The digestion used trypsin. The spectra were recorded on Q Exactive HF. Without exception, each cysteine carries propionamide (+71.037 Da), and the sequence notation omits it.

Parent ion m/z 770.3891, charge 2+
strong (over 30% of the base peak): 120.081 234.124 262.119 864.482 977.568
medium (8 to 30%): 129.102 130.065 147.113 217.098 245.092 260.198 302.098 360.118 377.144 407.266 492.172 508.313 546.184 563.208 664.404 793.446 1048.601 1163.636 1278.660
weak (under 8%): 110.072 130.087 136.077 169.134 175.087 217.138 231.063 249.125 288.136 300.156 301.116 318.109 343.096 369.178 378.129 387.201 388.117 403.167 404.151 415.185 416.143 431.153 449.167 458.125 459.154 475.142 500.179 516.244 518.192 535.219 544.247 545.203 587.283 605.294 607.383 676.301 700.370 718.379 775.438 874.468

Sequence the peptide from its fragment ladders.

Taking the precursor at m/z 770.3891 with its charge of 2+, we get a neutral mass of 1538.764 Da.

Take water plus a proton (19.018) as the start and read the y series from the C-terminus:
y1 147.113: +128.095 = K
y2 260.198: +113.085 = L/I
y3 407.266: +147.068 = F
y4 508.313: +101.047 = T
y5 607.383: +99.070 = V
y6 664.404: +57.021 = G
y7 793.446: +129.042 = E
y8 864.482: +71.036 = A
y9 977.568: +113.086 = L/I
y10 1048.601: +71.033 = A
y11 1163.636: +115.035 = D
y12 1278.660: +115.024 = D
MH+ - last y ion: 261.11 = possibly F + N (order not shown)

From a start of one proton (1.007), the b ions read from the N-terminal end:
b2 262.119: +261.112 = possibly F + N (order not shown)
b3 377.144: +115.025 = D
b4 492.172: +115.028 = D
b5 563.208: +71.036 = A
b6 676.301: +113.093 = L/I

Putting the steps together: [gap 261.112]DDALAEGVTFLK. This is not a full sequence. Read L as L or I.

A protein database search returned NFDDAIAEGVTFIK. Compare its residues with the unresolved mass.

NF weighs 261.111, for the gap of 261.112.
The peptide's calculated mass is 1538.762 Da.

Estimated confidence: 0.99
Fragment assignments: 234.124 a(2) | 864.482 y(8) | 262.119 b(2) | 120.081 imm(F) | 977.568 y(9) | 1278.660 y(12) | 508.313 y(4) | 664.404 y(6) | 793.446 y(7) | 563.208 b(5) | 147.113 y(1) | 1048.601 y(10) | 1163.636 y(11) | 407.266 y(3) | 245.092 b(2)-NH3 | 546.184 b(5)-NH3 | 492.172 b(4) | 302.098 internal-DDA | 377.144 b(3) | 260.198 y(2) | 360.118 b(3)-NH3 | 129.102 y(1)-H2O | 378.129 internal-FDD | 475.142 b(4)-NH3 | 449.167 internal-FDDA | 130.087 y(1)-NH3 | 249.125 internal-TF | 676.301 b(6) | 415.185 internal-DDAI | 535.219 a(5) | 775.438 y(7)-H2O | 545.203 b(5)-H2O | 231.063 internal-DD | 607.383 y(5) | 300.156 internal-DAI